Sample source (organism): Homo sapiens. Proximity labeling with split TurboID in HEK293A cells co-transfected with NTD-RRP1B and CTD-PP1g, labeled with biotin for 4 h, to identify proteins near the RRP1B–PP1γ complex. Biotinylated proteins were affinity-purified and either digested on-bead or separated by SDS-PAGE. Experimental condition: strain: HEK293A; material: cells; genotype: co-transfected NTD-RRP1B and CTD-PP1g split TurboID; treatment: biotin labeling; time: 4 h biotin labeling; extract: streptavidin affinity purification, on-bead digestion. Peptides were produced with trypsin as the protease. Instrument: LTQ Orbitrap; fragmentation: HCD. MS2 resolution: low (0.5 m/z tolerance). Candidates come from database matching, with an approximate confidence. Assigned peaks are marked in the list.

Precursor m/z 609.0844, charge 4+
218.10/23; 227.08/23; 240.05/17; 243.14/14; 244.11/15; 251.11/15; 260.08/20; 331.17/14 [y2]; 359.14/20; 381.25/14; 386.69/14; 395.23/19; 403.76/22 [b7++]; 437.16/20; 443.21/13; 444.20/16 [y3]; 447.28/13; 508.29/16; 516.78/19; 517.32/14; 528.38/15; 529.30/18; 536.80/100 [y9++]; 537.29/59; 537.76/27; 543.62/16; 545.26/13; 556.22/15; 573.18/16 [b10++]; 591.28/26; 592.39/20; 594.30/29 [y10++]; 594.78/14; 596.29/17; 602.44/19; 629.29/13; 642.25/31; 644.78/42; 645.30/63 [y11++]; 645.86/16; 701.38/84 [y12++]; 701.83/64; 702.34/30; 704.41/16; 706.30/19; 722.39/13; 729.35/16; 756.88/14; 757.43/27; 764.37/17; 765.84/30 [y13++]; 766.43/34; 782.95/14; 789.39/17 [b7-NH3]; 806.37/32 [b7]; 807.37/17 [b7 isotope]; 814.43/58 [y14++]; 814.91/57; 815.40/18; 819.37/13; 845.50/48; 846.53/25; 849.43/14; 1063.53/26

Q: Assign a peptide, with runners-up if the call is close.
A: KKIHNANPELTDGQIQAMLRR (confident)

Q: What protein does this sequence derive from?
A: Acetyl-CoA carboxylase 1 (ACACA, Q13085), residues 2230 to 2250.

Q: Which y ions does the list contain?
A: y2, y3, y9, y10, y11, y12, y13 and y14.